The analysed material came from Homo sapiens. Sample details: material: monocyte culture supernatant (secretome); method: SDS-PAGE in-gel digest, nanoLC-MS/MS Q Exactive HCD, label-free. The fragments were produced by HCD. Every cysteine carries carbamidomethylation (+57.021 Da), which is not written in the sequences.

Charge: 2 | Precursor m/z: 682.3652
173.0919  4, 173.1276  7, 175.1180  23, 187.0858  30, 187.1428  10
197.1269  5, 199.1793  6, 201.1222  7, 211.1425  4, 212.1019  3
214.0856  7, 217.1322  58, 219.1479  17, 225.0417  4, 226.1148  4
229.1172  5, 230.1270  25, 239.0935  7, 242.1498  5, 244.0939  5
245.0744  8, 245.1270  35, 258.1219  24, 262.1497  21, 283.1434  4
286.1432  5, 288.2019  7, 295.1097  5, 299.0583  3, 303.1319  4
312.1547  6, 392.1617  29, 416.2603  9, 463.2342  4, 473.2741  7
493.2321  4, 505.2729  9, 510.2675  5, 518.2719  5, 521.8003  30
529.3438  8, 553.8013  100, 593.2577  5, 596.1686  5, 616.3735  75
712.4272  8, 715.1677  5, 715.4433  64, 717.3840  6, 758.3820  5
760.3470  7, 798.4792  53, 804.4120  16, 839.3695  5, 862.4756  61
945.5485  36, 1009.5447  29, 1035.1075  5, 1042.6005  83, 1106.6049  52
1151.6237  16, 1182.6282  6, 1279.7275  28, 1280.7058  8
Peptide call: AWPFM(ox)VSLQLR (99%)
Chemical formula: C64H98N16O15S
Theoretical neutral mass: 1362.7118 Da
Intensity explained: 73%
Bonds covered: 9 of 10
Protein: Neutrophil elastase (ELANE, P08246)
Protein positions: 40-50
Organism: Homo sapiens
Precursor neutral mass: 1362.716 Da
Marked peaks:
173.0919  4 ?, 173.1276  7 internal SL-CO, 175.1180  23 y1, 187.0858  30 ?, 187.1428  10 ?
197.1269  5 ?, 199.1793  6 ?, 201.1222  7 internal SL, 211.1425  4 ?, 212.1019  3 ?
214.0856  7 ?, 217.1322  58 internal PF-CO, 219.1479  17 ?, 225.0417  4 ?, 226.1148  4 ?
229.1172  5 ?, 230.1270  25 a2, 239.0935  7 ?, 242.1498  5 internal LQ, 244.0939  5 ?
245.0744  8 ?, 245.1270  35 internal PF, 258.1219  24 b2, 262.1497  21 ?, 283.1434  4 ?
286.1432  5 ?, 288.2019  7 y2, 295.1097  5 internal FM(ox), 299.0583  3 ?, 303.1319  4 ?
312.1547  6 ?, 392.1617  29 internal PFM(ox), 416.2603  9 y3, 463.2342  4 ?, 473.2741  7 y8-CH4SO^2
493.2321  4 ?, 505.2729  9 y8^2, 510.2675  5 ?, 518.2719  5 ?, 521.8003  30 y9-CH4SO^2
529.3438  8 y4, 553.8013  100 y9^2, 593.2577  5 ?, 596.1686  5 ?, 616.3735  75 y5
712.4272  8 ?, 715.1677  5 ?, 715.4433  64 y6, 717.3840  6 ?, 758.3820  5 ?
760.3470  7 ?, 798.4792  53 y7-CH4SO, 804.4120  16 ?, 839.3695  5 ?, 862.4756  61 y7
945.5485  36 y8-CH4SO, 1009.5447  29 y8, 1035.1075  5 ?, 1042.6005  83 y9-CH4SO, 1106.6049  52 y9
1151.6237  16 ?, 1182.6282  6 ?, 1279.7275  28 ?, 1280.7058  8 ?